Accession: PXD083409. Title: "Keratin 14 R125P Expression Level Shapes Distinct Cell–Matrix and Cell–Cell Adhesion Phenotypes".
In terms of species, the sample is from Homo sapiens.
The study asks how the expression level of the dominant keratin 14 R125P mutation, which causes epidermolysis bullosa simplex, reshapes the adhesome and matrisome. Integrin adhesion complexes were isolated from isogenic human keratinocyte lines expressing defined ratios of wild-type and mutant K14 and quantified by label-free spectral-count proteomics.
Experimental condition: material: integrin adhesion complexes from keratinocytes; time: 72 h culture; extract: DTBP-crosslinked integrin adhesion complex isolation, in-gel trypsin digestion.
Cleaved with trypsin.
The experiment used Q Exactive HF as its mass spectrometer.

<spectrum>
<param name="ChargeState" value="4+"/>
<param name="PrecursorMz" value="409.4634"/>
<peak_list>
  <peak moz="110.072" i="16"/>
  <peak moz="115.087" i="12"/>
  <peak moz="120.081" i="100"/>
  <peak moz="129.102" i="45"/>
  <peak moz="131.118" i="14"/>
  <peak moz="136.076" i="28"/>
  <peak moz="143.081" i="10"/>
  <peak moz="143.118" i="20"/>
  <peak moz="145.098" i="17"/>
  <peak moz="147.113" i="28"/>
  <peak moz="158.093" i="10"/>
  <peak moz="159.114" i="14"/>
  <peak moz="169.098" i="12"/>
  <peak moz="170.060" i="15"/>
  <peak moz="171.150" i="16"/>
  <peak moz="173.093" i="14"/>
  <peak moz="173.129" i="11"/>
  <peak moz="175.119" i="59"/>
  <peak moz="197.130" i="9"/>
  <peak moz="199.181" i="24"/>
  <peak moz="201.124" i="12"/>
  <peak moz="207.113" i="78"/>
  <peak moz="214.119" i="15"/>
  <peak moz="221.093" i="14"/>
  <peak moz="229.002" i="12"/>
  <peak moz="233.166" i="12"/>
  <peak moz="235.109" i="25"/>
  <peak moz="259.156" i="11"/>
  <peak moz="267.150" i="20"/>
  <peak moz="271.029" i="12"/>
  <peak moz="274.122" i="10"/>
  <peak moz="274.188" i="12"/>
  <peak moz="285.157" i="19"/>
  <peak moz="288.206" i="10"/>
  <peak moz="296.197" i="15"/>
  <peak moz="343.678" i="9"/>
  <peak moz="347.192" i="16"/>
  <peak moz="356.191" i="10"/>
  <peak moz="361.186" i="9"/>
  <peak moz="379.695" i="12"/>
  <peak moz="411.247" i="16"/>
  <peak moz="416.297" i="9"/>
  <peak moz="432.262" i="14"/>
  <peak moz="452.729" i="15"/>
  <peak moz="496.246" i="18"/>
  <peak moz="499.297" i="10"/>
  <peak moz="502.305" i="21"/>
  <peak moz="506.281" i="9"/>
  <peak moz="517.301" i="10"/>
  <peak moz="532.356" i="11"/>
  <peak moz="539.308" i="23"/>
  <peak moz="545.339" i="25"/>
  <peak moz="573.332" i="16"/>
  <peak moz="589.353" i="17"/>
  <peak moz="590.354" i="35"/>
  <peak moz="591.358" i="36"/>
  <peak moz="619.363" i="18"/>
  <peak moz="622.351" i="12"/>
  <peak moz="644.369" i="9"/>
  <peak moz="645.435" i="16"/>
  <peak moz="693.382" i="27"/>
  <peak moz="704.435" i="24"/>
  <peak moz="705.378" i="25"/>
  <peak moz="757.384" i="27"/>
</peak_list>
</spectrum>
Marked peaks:
110.072  H immonium
120.081  F immonium
158.093  y1-NH3
173.093  b3(2+)
175.119  y1
274.188  y2
343.678  y5(2+)
411.247  y3
452.729  y7(2+)
496.246  y8(2+)
539.308  y4
644.369  b6
693.382  y6-CH4SO
757.384  y6
Leading candidate: SKESLVSFAM(+15.99)QHVR
Confidence: 99%
Calculated mass: 1633.8246 Da
Bond coverage: 9 of 13
Organism: Homo sapiens
Stretches of unproven order: S1-E3, S4-V6